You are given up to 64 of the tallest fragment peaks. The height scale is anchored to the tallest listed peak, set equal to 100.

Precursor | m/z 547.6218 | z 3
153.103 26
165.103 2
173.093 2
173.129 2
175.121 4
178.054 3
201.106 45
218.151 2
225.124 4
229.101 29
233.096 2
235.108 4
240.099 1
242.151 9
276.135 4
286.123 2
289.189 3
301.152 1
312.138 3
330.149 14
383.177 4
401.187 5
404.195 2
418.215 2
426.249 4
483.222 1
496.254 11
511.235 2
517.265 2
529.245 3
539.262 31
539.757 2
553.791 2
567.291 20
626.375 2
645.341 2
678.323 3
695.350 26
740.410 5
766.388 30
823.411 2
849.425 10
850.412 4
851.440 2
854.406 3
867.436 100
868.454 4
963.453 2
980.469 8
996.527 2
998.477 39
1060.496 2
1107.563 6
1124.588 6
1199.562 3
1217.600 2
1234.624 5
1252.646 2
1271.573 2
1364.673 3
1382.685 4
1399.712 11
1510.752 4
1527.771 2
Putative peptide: LQFQQQQNSIHAAK (prob. 0.99)
Calculated mass: 1639.8431 Da
Mass error: +0.3 ppm
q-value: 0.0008
Protein: Zinc finger CCCH domain-containing protein 14 (ZC3H14, Q6PJT7)
Residues: 232-245
Order taken from the database: N8-I10, A13-K14
Peak labels:
998.477 → b8-NH3
1399.712 → y12
242.151 → b2
1124.588 → y10
1107.563 → y10-NH3
1234.624 → y11-H2O
740.410 → y7
426.249 → y4
1382.685 → y12-NH3
1510.752 → y13-NH3
225.124 → b2-NH3
289.189 → y3
1252.646 → y11
851.440 → y8-NH3
645.341 → b5
996.527 → y9
218.151 → y2
1527.771 → y13
404.195 → QFQ internal
553.791 → y10-H2O++

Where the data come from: organism=Homo sapiens. Protein digestion was performed with trypsin. Mass spectrometer used: Orbitrap Exploris 480. Charge deconvolution was applied to those fragments whose charge was readable.